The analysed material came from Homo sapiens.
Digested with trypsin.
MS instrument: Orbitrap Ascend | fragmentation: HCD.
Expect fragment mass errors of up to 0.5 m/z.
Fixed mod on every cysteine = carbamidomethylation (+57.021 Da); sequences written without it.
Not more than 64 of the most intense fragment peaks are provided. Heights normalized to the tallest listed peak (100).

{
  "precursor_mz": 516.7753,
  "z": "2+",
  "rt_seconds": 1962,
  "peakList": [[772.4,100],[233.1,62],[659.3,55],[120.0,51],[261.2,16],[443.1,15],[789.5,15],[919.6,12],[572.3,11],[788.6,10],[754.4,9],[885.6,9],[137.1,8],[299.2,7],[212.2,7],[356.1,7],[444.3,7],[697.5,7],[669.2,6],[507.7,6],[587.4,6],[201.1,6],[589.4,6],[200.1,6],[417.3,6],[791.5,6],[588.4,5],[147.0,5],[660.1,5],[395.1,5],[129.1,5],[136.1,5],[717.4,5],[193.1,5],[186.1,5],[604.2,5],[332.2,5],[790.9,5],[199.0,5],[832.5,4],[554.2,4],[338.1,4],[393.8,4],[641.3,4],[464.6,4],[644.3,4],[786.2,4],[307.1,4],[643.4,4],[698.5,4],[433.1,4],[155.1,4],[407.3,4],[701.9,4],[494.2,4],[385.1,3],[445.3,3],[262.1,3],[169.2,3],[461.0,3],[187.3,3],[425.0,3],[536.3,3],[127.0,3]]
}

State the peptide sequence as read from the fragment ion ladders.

The 2+ precursor ion, m/z 516.7753, has neutral mass 1031.536 Da.

Take water plus a proton (19.018) as the start and read the y series from the C-terminus:
y 155.1: +136.1 = residues left unassigned
y 212.2: +57.1 = G
y 299.2: +87.0 = S
y 443.1: +143.9 = maybe G + S; order not shown
y 572.3: +129.2 = E
y 659.3: +87.0 = S
y 772.4: +113.1 = L/I
y 885.6: +113.2 = L/I
Taking the last y ion from MH+ leaves 146.9 = F

Putting the steps together: FLLSE<143.9>SG<136.1>. This is not a full sequence. I and L are not distinguished.

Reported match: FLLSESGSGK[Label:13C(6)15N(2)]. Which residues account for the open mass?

The gap of 143.9 is SG, calculated 144.053.
The gap of 136.1 is K[Label:13C(6)15N(2)], calculated 136.109.
Peptide mass: 1031.538 Da (calculated).

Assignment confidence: 99%
Fragment assignments: 137.1 = y1-H2O, 155.1 = y1, 212.2 = y2, 233.1 = a2, 261.2 = b2, 299.2 = y3, 443.1 = y5, 554.2 = y6-H2O, 572.3 = y6, 641.3 = y7-H2O, 659.3 = y7, 660.1 = y7 M+1, 754.4 = y8-H2O, 772.4 = y8, 885.6 = y9